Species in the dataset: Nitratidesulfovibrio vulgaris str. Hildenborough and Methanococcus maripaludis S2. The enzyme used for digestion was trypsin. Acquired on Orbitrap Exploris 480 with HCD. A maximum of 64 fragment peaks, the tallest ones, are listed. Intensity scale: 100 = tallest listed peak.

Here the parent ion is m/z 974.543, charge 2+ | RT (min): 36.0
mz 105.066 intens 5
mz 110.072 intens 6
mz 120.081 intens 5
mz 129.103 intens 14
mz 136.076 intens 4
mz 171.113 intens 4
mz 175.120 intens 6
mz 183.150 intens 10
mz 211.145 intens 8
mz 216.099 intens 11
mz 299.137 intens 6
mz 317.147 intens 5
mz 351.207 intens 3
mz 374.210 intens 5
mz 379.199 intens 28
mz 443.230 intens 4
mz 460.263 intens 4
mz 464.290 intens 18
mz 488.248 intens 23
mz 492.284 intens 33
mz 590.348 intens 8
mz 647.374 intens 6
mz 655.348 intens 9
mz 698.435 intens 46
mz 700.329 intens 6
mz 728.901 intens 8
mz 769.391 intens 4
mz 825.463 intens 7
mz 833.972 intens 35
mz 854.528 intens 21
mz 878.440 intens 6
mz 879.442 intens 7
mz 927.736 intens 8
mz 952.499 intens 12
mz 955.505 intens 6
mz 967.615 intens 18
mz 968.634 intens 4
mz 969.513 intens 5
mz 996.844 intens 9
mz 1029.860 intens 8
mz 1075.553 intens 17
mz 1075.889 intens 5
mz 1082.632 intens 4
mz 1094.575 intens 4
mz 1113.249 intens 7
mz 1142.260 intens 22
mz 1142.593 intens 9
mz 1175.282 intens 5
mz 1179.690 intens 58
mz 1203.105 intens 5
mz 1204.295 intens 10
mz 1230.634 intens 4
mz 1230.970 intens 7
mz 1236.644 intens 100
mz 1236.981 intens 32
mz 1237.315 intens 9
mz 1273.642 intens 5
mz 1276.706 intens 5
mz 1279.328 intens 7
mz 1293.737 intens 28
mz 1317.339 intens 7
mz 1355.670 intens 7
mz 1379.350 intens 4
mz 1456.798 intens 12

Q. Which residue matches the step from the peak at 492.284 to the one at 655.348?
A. Here the gap is 163.064, a match for tyrosine (Y) with its residue mass of 163.063.

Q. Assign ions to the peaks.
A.
129.10,y1-H2O+
136.08,immonium Y
171.11,int(GI)
183.15,int(IP-CO)
211.15,int(IP)
351.21,a4+
374.21,int(PLY)
379.20,b4+
464.29,a5+
492.28,b5+
590.35,y11++
647.37,y12++
655.35,b6+
698.44,y6+
700.33,int(PLYNPD)
728.90,y13++
769.39,b7+
825.46,y15-NH3++
833.97,y15++
854.53,y8+
967.62,y9+
1082.63,y10+
1179.69,y11+
1276.71,y12-NH3+
1293.74,y12+
1456.80,y13+

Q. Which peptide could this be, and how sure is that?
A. [Gln->pyro-Glu]-QGIPLYNPDIGVPLGQRK
P(correct): 0.99
Not ruled out: -

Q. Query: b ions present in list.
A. b4, b5, b6 and b7.

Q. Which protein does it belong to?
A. Methyl-coenzyme M reductase subunit alpha (mcrA, Q6LWZ5, Methanococcus maripaludis), residues 55 to 72.